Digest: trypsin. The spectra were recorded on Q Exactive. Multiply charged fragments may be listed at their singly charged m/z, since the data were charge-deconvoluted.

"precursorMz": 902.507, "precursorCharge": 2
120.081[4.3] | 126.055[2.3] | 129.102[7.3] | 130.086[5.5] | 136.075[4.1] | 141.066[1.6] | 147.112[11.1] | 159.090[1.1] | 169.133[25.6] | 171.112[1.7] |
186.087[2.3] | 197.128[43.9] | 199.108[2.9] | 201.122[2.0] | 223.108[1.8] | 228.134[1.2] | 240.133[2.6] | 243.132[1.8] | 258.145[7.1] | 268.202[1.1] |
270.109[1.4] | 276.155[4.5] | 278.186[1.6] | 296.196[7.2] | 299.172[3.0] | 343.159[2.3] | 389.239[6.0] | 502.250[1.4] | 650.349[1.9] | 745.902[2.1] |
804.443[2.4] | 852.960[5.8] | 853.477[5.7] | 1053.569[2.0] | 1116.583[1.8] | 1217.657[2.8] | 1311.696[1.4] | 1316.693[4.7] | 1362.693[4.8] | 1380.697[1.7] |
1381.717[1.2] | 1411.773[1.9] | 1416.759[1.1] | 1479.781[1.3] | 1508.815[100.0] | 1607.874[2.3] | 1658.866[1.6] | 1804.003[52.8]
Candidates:
#1 VPVPTGSLTELVTVLEK plus a sodium ion in place of a proton (+21.982 Da), site not determined [strong]
Observed mass: 1802.999 Da
Annotation: {"147.112": "y1", "276.155": "y2", "389.239": "y3", "1053.569": "y9", "1411.773": "y13", "1508.815": "y14", "1607.874": "y15", "804.443": "y15++", "852.960": "y16++", "197.128": "b2", "296.196": "b3", "1116.583": "b11", "1316.693": "b13", "129.102": "y1-H2O", "130.086": "y1-NH3", "258.145": "y2-H2O", "745.902": "y14-H2O++", "278.186": "b3-H2O", "169.133": "a2", "268.202": "a3", "1804.003": "p", "171.112": "int. PT-CO", "199.108": "int. PT", "201.122": "int. SL", "243.132": "int. LE", "343.159": "int. PTGS"}